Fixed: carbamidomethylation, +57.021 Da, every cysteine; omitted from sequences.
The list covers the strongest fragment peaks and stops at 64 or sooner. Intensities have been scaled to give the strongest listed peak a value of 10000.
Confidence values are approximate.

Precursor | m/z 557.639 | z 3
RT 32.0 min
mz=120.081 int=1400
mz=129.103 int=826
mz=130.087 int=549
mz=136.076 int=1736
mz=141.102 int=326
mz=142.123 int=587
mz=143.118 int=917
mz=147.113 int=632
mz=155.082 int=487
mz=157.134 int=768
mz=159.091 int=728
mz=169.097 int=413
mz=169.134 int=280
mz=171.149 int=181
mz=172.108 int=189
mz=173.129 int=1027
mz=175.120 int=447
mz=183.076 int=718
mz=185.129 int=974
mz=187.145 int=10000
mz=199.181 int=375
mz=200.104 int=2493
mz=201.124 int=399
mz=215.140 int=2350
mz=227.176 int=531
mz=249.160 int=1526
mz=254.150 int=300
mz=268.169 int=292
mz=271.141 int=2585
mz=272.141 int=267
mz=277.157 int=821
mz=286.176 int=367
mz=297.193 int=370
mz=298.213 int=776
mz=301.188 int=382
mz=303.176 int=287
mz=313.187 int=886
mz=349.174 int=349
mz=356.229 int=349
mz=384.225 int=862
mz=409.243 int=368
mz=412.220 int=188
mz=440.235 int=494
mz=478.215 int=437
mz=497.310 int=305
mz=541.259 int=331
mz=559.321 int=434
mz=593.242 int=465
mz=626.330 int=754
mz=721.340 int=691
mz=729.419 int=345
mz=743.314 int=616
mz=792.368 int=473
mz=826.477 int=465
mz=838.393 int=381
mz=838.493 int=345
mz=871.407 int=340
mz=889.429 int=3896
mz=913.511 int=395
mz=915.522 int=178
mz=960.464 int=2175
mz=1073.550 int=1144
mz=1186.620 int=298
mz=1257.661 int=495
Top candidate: TLAQALLAPAKDESDK (firm, 99%)
PTMs: none
Elemental formula: C72H123N19O26
Monoisotopic mass: 1669.8887 Da
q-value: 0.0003
Taxon: Sordaria macrospora
Neutral mass: 1669.895 Da
Residues whose order the peaks leave open: T1-L2, S14-D15
What each peak is: 147.113 is y1, 349.174 is y3, 478.215 is y4, 593.242 is y5, 721.340 is y6, 792.368 is y7, 889.429 is y8, 960.464 is y9, 1073.550 is y10, 1186.620 is y11, 1257.661 is y12, 215.140 is b2, 286.176 is b3, 129.103 is y1-H2O, 130.087 is y1-NH3, 871.407 is y8-H2O, 268.169 is b3-H2O, 187.145 is a2, 141.102 is AP-CO internal, 157.134 is LA-CO internal, 169.097 is AP internal, 172.108 is AQ-CO internal, 185.129 is LA internal, 199.181 is LL-CO internal, 200.104 is AQ internal, 227.176 is LL internal, 271.141 is AQA internal, 297.193 is PAK internal, 298.213 is ALL internal, 313.187 is LAQ internal, 384.225 is LAQA internal, 412.220 is PAKD internal, 541.259 is PAKDE internal

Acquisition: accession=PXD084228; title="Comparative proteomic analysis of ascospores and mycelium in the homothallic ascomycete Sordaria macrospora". The origin of the sample is Sordaria macrospora. Experimental condition: genotype: wild type; medium: SWG medium. The protease used was trypsin. Fragmentation by HCD; spectra measured on Q Exactive HF.